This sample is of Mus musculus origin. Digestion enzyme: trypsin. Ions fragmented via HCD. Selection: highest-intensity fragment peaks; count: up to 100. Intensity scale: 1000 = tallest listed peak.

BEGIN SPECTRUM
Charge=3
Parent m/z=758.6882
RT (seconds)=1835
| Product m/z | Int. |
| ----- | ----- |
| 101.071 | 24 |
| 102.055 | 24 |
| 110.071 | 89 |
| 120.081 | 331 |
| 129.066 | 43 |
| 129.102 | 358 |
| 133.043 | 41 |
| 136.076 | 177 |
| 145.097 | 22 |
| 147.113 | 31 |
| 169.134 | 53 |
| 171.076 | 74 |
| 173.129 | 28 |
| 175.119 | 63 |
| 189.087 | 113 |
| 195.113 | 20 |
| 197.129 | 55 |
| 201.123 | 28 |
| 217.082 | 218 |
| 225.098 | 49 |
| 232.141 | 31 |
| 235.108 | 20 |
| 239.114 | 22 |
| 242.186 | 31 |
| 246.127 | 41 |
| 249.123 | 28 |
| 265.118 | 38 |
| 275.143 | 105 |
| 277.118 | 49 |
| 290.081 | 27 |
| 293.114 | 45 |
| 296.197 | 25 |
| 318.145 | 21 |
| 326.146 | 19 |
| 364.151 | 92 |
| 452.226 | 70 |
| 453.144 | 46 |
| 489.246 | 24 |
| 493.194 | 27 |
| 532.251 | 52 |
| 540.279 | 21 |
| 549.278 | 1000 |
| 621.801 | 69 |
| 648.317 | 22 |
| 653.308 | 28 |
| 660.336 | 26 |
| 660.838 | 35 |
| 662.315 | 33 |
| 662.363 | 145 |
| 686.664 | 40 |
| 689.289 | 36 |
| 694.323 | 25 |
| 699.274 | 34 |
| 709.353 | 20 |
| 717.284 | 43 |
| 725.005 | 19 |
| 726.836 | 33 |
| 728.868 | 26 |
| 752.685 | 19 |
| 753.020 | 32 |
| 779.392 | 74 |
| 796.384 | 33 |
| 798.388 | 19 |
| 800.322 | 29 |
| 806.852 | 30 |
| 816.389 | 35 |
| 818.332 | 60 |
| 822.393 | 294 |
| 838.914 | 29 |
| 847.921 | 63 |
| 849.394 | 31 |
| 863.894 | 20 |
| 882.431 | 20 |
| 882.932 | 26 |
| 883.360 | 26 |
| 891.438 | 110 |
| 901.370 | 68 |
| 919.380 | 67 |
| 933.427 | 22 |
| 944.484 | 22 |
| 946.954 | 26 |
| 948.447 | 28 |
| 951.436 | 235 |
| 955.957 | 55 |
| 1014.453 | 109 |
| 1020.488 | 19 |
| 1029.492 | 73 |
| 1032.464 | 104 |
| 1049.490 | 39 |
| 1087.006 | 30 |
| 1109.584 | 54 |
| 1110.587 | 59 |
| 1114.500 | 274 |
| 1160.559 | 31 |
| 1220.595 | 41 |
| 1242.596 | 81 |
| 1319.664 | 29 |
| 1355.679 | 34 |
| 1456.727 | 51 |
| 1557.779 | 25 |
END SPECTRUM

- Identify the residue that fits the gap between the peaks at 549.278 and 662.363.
  The gap equals 113.085 and corresponds to leucine or isoleucine (L/I), which has a residue mass of 113.084.

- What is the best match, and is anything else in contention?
  TDFESHTTLKYEC[Carbamidomethyl]LPGYGR (prob. 99%)

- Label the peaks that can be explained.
  immonium E = 102.06 | immonium H = 110.07 | immonium F = 120.08 | immonium C(cam) = 133.04 | immonium Y = 136.08 | y1 = 175.12 | a2 = 189.09 | b2 = 217.08 | internal-SH = 225.10 | y2 = 232.14 | internal-HT = 239.11 | internal-LK = 242.19 | internal-FE-CO = 249.12 | internal-YE-CO = 265.12 | y5++ = 275.14 | internal-FE = 277.12 | internal-EC[Carbamidomethyl] = 290.08 | internal-YE = 293.11 | internal-PGY = 318.15 | internal-SHT = 326.15 | b3 = 364.15 | y4 = 452.23 | internal-YEC[Carbamidomethyl] = 453.14 | b4 = 493.19 | y5-NH3 = 532.25 | y5 = 549.28 | y10++ = 621.80 | b11-H2O++ = 653.31 | b11++ = 662.32 | y6 = 662.36 | y17+++ = 686.66 | a6 = 689.29 | b6-H2O = 699.27 | b6 = 717.28 | y18+++ = 725.01 | b12++ = 726.84 | y12++ = 728.87 | precursor-H2O+++ = 752.69 | precursor-NH3+++ = 753.02 | y13++ = 779.39 | b7-H2O = 800.32 | b13++ = 806.85 | b7 = 818.33 | y7 = 822.39 | y14-H2O++ = 838.91 | y14++ = 847.92 | y15-H2O++ = 882.43 | y15-NH3++ = 882.93 | y15++ = 891.44 | b8-H2O = 901.37 | b8 = 919.38 | y8-H2O = 933.43 | y16-H2O++ = 946.95 | y8 = 951.44 | y16++ = 955.96 | b9-H2O = 1014.45 | y17-H2O++ = 1020.49 | y17++ = 1029.49 | b9 = 1032.46 | y18++ = 1087.01 | y9 = 1114.50 | b10 = 1160.56 | y10 = 1242.60 | y11 = 1355.68 | y12 = 1456.73 | y13 = 1557.78